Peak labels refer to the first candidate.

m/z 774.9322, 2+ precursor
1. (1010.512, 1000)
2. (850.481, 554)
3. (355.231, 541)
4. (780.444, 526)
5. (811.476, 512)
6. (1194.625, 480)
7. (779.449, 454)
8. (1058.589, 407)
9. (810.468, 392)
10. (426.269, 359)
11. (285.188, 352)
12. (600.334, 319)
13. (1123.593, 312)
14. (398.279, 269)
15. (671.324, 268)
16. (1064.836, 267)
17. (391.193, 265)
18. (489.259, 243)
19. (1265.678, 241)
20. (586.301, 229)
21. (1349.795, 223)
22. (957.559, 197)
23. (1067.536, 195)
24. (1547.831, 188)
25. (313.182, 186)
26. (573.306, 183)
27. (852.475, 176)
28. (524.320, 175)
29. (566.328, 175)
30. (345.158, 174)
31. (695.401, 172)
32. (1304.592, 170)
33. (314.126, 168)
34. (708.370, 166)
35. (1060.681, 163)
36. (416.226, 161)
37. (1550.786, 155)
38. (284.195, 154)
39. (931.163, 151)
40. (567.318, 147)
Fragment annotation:
- 1010.51: y10
- 850.48: y9
- 355.23: b4
- 1194.63: y12
- 779.45: y8
- 426.27: b5
- 1123.59: y11
- 398.28: a5
- 1265.68: y13
- 524.32: y5
- 345.16: internal-AIC[+57.0215]
- 284.20: b3
Candidate: GLIAAIC[+57.0215]AGPTALLAH (prob. 90%)
Molecular formula: C69H117N19O19S
Theoretical neutral mass: 1547.8494 Da
Error: +0.3 ppm
Share of listed intensity explained: 41%
Peptide ends: one end was not made by the enzyme
Order not shown by the fragments: G1-I3, G9-T11, A12-H16

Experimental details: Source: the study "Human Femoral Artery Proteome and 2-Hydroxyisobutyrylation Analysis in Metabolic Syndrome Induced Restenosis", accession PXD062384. Origin (species): Homo sapiens. Proteins were subjected to digestion with trypsin. The instrument was timsTOF Pro. Where isotope peaks gave a fragment's charge, it was converted to its singly charged m/z.